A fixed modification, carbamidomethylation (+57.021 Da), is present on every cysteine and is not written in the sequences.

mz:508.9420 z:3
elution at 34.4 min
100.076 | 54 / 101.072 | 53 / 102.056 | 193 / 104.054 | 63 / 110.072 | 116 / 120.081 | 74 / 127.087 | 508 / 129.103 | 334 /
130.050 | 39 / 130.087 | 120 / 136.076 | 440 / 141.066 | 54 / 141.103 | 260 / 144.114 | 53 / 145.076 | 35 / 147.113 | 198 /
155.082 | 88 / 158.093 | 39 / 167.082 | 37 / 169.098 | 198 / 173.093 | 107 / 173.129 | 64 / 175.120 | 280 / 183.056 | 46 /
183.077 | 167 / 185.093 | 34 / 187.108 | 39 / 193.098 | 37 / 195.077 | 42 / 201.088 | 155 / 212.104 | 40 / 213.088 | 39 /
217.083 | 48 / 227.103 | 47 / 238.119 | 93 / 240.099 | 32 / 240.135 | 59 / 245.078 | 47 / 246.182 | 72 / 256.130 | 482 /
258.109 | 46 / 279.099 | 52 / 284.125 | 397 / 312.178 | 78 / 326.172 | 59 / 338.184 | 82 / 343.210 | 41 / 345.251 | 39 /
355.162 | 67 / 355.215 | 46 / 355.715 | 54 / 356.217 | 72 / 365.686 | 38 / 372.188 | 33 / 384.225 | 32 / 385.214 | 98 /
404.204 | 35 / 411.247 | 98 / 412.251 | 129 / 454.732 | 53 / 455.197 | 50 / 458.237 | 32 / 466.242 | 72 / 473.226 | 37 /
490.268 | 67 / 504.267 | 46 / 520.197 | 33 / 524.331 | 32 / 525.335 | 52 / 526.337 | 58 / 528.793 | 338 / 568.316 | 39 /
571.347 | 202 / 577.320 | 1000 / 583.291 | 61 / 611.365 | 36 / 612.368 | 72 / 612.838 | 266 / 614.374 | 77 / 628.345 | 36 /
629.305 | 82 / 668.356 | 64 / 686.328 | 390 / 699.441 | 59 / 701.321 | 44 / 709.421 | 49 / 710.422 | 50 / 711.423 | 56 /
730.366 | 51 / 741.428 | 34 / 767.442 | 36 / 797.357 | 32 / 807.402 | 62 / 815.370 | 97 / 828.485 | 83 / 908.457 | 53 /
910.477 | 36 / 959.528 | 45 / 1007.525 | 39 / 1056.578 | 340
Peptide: (carb)-KEAPPMEKPEVVK
Match confidence: fairly confident
Competing matches: K(carb)EAPPMEKPEVVK (doubtful)
Elemental formula: C67H113N17O21S; Theoretical neutral mass: 1523.8018 Da; Intensity explained: 40%; Residues the ladder does not order: K1-E2, P9-E10
Assignments (top candidate):
mz,ion
147.113,y(1)
246.182,y(2)
345.251,y(3)
173.129,y(3)++
571.347,y(5)
699.441,y(6)
828.485,y(7)
959.528,y(8)
1056.578,y(9)
528.793,y(9)++
577.320,y(10)++
385.214,y(10)+++
612.838,y(11)++
372.188,b(3)
129.103,y(1)-H2O
130.087,y(1)-NH3
568.316,y(10)-H2O++
668.356,y(12)-H2O++
284.125,b(2)-NH3
355.162,b(3)-NH3
144.114,a(1)
326.172,int(PEV)
455.197,int(PPME)
583.291,int(PPMEK)
102.056,imm. E
104.054,imm. M

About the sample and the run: Organism of origin: Homo sapiens. Conditions of this sample: material: bladder tissue; method: LC-MS/MS, Q Exactive HF. Digestion was done with trypsin. The technique used to fragment the peptides was HCD.